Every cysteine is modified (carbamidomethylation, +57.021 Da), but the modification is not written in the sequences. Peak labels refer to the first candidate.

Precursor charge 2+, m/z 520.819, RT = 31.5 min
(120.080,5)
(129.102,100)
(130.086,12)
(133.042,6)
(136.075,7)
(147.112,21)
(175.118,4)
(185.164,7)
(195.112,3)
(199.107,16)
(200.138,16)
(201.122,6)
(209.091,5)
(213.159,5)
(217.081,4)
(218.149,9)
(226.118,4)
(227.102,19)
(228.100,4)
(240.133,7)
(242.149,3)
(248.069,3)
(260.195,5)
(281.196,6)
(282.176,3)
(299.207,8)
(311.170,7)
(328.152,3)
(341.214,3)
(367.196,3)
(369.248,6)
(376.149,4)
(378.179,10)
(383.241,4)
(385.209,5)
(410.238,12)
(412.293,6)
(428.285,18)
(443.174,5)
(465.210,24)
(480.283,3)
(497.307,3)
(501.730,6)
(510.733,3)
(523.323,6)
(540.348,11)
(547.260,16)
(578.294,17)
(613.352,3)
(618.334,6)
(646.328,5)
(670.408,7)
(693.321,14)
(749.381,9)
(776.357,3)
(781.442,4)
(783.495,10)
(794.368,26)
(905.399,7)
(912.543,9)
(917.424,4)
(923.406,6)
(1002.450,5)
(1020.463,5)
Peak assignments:
y1-H2O 129.102
y1-NH3 130.086
y1 147.112
b2-H2O 240.133
y2 260.195
y7-H2O(2+) 383.241
y4 428.285
b5 613.352
y6 670.408
b7 781.442
y7 783.495
y8 912.543
Best candidate: KEILEPALK - 99%
Mods: none
Molecular formula: C48H85N11O14
Intensity explained: 34%
Backbone bonds with an ion: 6 of 8
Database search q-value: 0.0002
Protein match: ABC-type dipeptide/oligopeptide/nickel transport system, permease component (Ferpe_1460, H9UDD6)
Location: 346-354
Species: Fervidobacterium pennivorans
Observed mass: 1039.623 Da
Probably mixed in: AKVLQPETDLSCAK (3+, m/z 520.61): b2 200.138, y2 218.149, b3 299.207, y3 378.179, b4 412.293, y4 465.210, b5 540.348, y5 578.294, y6 693.321, y7 794.368, y8 923.406, y9 1020.463

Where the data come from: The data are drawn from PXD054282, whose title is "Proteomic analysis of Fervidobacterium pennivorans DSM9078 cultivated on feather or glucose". This sample is of Fervidobacterium pennivorans DSM 9078 origin. Sample conditions: strain: DSM 9078; genome: CP003260. The digest was prepared with trypsin. The instrument used was Orbitrap Exploris 480.